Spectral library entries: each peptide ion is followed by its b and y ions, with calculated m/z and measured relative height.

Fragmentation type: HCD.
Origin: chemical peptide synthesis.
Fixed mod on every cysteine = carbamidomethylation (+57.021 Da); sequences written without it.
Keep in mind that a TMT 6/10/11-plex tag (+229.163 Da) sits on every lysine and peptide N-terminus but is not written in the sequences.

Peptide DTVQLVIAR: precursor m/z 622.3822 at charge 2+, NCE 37
```
[175.1190,83] y1
[246.1561,10] y2
[345.1971,33] b1
[359.2401,10] y3
[446.2448,27] b2
[458.3085,10] y4
[545.3132,39] b3
[571.3926,10] y5
[673.3718,100] b4
[699.4512,16] y6
[786.4559,98] b5
[798.5196,18] y7
[885.5243,60] b6
[899.5673,51] y8
[998.6083,16] b7
[1069.6455,16] b8
```

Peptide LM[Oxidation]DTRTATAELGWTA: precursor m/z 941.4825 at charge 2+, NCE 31
```
[191.1026,59] y2
[343.2543,45] b1
[377.1819,14] y3
[490.2897,9] b2
[547.2875,5] y5
[568.3026,9] b8^2+
[603.8211,5] b9^2+
[605.3166,100] b3
[668.3424,64] b10^2+
[724.8845,27] b11^2+
[753.3952,73] b12^2+
[846.4349,64] b13^2+
[862.4654,5] b5
[896.9587,45] b14^2+
[919.4520,18] y9
[1176.6007,9] y11
[1277.6484,77] y12
[1335.6776,9] b10
[1448.7616,5] b11
[1505.7831,14] b12
```

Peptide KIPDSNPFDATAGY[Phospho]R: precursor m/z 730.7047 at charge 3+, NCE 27
```
[175.1190,8] y1
[294.2177,3] b1^2+
[350.7597,27] b2^2+
[456.7996,100] b4^2+
[475.1701,5] y3
[500.3156,7] b5^2+
[539.2237,17] y9^2+
[546.2072,5] y4
[557.3370,49] b6^2+
[587.4281,3] b1
[605.8635,10] b7^2+
[647.2549,8] y5
[679.3976,13] b8^2+
[700.5121,4] b2
[718.2920,43] y6
[736.9111,84] b9^2+
[745.8010,3] y13^2+
[772.4297,14] b10^2+
[822.9535,7] b11^2+
[833.3189,9] y7
[858.4720,4] b12^2+
[886.9828,3] b13^2+
[980.3873,4] y8
[1008.4976,4] b14^2+
[1077.4401,11] y9
[1113.6669,6] b6
[1278.5150,20] y11
```

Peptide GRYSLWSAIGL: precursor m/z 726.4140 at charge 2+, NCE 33
```
[132.1019,3] y1
[189.1234,8] y2
[302.2074,6] y3
[373.2445,1] y4
[403.7397,2] b5^2+
[443.2928,1] b2
[496.7794,8] b6^2+
[540.2954,26] b7^2+
[575.8140,100] b8^2+
[632.3560,81] b9^2+
[660.8668,42] b10^2+
[693.3881,1] b4
[806.4722,4] b5
[992.5515,4] b6
[1079.5835,3] b7
[1150.6206,17] b8
[1263.7047,2] b9
[1320.7262,1] b10
```

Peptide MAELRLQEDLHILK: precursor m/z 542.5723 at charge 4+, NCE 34
```
[301.7256,1] y3^2+
[361.2107,1] b1
[370.2550,14] y4^2+
[376.2757,35] y1
[415.7414,2] b5^2+
[426.7971,22] y5^2+
[432.2478,2] b2
[489.3598,75] y2
[522.6151,35] b11^3+
[536.3329,17] y11^3+
[548.8318,2] y7^2+
[560.3098,7] b12^3+
[561.2904,14] b3
[598.0045,1] b13^3+
[600.8340,3] b8^2+
[602.4438,35] y3
[658.3475,100] b9^2+
[669.4031,2] y9^2+
[714.8895,63] b10^2+
[739.5027,1] y4
[783.4190,19] b11^2+
```

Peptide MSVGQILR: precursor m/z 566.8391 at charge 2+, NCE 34
```
[175.1190,100] y1
[288.2030,6] y2
[361.2107,28] b1
[401.2871,4] y3
[448.2427,15] b2
[529.3456,2] y4
[547.3112,21] b3
[586.3671,13] y5
[604.3326,12] b4
[685.4355,7] y6
[732.3912,56] b5
[772.4676,25] y7
[845.4752,35] b6
[958.5593,17] b7
```

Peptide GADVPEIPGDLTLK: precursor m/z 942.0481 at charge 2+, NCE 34
```
[287.1917,4] b1
[358.2288,6] b2
[376.2757,21] y1
[473.2557,100] b3
[489.3598,10] y2
[572.3242,51] b4
[590.4075,8] y3
[669.3769,2] b5
[703.4915,19] y4
[798.4195,21] b6
[818.5185,2] y5
[875.5400,2] y6
[911.5035,23] b7
[972.5927,38] y7
[1085.6768,5] y8
[1180.6047,5] b10
[1214.7194,1] y9
[1311.7721,17] y10
[1410.8406,5] y11
```

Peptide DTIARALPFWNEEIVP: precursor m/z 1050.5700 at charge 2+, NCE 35
```
[116.0706,6] y1
[215.1390,4] y2
[345.1971,4] b1
[534.3242,2] b8^2+
[559.3289,2] b3
[607.8584,2] b9^2+
[700.8980,3] b10^2+
[757.9195,10] b11^2+
[786.4671,2] b5
[822.4408,30] b12^2+
[857.5042,2] b6
[878.4750,5] y15^2+
[886.9621,100] b13^2+
[943.5042,25] b14^2+
[970.5883,6] b7
[993.0383,6] b15^2+
[1214.7095,3] b9
[1643.8743,1] b12
[1772.9169,1] b13
```

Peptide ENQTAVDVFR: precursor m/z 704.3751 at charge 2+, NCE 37
```
[175.1190,100] y1
[322.1874,9] y2
[359.2128,19] b1
[404.2216,5] y7^2+
[421.2558,85] y3
[473.2557,10] b2
[536.2827,8] y4
[601.3143,18] b3
[635.3511,3] y5
[702.3620,19] b4
[706.3882,9] y6
[773.3991,26] b5
[807.4359,8] y7
[872.4675,9] b6
[935.4945,7] y8
[987.4944,69] b7
[1049.5375,19] y9
[1086.5629,8] b8
[1233.6312,15] b9
```

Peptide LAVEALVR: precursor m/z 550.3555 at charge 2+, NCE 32
```
[175.1190,100] y1
[274.1874,5] y2
[343.2543,38] b1
[387.2714,2] y3
[414.2914,22] b2
[458.3085,55] y4
[513.3598,19] b3
[587.3511,11] y5
[642.4024,62] b4
[686.4196,16] y6
[713.4395,75] b5
[757.4567,51] y7
[826.5236,74] b6
[925.5920,30] b7
```

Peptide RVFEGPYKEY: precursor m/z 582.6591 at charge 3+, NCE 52
```
[182.0812,32] y1
[193.6393,69] b1^2+
[243.1735,11] b2^2+
[316.7077,11] b3^2+
[381.2290,30] b4^2+
[386.2713,100] b1
[409.7397,33] b5^2+
[458.2661,38] b6^2+
[485.3397,14] b2
[539.7978,4] b7^2+
[632.4081,17] b3
[668.3817,38] y3
[761.4507,46] b4
[818.4722,38] b5
[831.4450,15] y4
[915.5250,5] b6
[1078.5883,16] b7
```

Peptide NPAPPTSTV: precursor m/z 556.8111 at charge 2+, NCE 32
```
[118.0863,2] y1
[219.1339,13] y2
[306.1660,2] y3
[344.2131,12] b1
[441.2659,4] b2
[504.2664,3] y5
[512.3030,100] b3
[601.3192,20] y6
[609.3558,3] b4
[807.4562,15] b6
[894.4882,7] b7
[995.5359,1] b8
```

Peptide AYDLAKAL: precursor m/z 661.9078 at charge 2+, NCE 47
```
[301.2073,44] b1
[464.2707,15] b2
[560.3969,13] y3
[560.8420,2] b6^2+
[579.2976,100] b3
[631.4340,12] y4
[692.3817,23] b4
[744.5181,7] y5
[763.4188,13] b5
[859.5450,1] y6
[1022.6083,2] y7
```